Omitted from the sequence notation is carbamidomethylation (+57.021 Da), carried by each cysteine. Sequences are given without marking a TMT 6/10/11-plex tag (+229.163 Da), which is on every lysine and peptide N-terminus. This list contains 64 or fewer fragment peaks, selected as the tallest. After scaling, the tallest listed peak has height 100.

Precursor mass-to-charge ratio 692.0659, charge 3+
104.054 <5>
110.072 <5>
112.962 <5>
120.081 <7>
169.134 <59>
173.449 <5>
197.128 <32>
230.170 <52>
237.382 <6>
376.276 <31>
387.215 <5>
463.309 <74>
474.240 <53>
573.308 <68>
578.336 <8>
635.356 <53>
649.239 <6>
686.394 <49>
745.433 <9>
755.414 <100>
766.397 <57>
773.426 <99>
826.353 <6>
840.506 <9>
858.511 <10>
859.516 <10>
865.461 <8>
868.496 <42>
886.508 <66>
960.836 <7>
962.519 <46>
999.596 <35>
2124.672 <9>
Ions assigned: {"y1 +K": 376.28, "y2 +S": 463.31, "y3 +D": 578.34, "y4 +G": 635.36, "y5 +M": 766.40, "y6 +V": 865.46, "y7 +P": 962.52, "b2 +ED": 474.24, "b3 +V": 573.31, "b4 +L": 686.39, "b5 +S": 773.43, "b6 +L": 886.51, "b7 +L": 999.60, "b5-H2O": 755.41, "b6-H2O": 868.50, "a5": 745.43, "a6": 858.51, "internal PV-CO": 169.13, "internal PV": 197.13, "imm. M": 104.05, "intact tag": 230.17, "a6 13C": 859.52}
Sequence: EDVLSLLLPVMGDSK
Estimated confidence: 99%
Chemical formula: C87[13C]8H162N18[15N]2O28S; Error: -1.9 ppm; Bonds covered: 13 of 14; Order not fixed by the main ion series: E1-D2

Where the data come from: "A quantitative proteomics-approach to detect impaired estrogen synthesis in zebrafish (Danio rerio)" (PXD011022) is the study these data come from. The biological material was derived from Danio rerio. The sample: material: liver; time: 21 days exposure. The proteins had been digested by trypsin. Which instrument? Q Exactive.